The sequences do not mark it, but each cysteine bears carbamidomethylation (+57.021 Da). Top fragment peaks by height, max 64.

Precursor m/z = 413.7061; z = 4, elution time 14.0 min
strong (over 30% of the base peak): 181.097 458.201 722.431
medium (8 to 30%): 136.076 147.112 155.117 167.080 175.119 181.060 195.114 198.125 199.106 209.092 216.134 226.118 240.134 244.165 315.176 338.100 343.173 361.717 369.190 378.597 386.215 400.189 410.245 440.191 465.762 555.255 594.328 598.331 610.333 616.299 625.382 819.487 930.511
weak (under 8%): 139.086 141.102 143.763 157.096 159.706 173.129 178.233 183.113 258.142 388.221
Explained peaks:
147.112  y1
625.382  y5
722.431  y6
361.717  y6(2+)
819.487  y7
410.245  y7(2+)
343.173  b3
458.201  b4
555.255  b5
258.142  y2-17
440.191  b4-18
315.176  a3
195.114  internal PP
198.125  internal PQ-28
226.118  internal PQ
Likeliest peptide: RGEDPPT[Phospho]PPPRPQK
Posterior probability: 99%
Modifications: phosphorylation on T7; Molecular formula: C68H111N22O24P; Calculated mass: 1650.7879 Da; Precursor error: +4.5 ppm; Explained intensity: 50%; Protein match: RalBP1-associated Eps domain-containing protein 2 (Reps2, Q80XA6); Organism: Mus musculus; Neutral mass: 1650.795 Da; Order not fixed by the main ion series: R1-E3, P6-T7, P10-Q13

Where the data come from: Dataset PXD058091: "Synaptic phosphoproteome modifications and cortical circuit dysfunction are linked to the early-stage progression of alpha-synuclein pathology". Species sampled: Mus musculus. Conditions of this sample: strain: C57; material: sensorimotor cortex homogenate; treatment: alpha-synuclein preformed fibrils; time: 3 months post-injection; extract: phosphopeptide enrichment (PolyMAC). Protease: trypsin. The instrument was Orbitrap Fusion Lumos, and the fragmentation method was HCD.